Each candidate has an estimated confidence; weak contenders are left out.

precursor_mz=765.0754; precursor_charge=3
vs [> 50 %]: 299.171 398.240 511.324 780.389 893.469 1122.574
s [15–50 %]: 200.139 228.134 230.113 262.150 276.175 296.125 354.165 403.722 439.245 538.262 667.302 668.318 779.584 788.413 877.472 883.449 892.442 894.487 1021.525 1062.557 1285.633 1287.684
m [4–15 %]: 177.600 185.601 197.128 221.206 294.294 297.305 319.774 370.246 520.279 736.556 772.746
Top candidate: (cam)-VAAVLPESALYTQLLEFESR (70%)
Fragment matches:
m/z 200.139: a2
m/z 228.134: b2
m/z 230.113: internal-TQ
m/z 262.150: y2
m/z 299.171: b3
m/z 370.246: a4
m/z 398.240: b4
m/z 511.324: b5
m/z 538.262: y4
m/z 667.302: y5
m/z 780.389: y6
m/z 877.472: b9-H2O
m/z 893.469: y7
m/z 1021.525: y8
m/z 1122.574: y9
m/z 1285.633: y10

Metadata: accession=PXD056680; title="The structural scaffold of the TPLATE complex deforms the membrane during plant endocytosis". Origin (species): Arabidopsis thaliana. Digest: trypsin.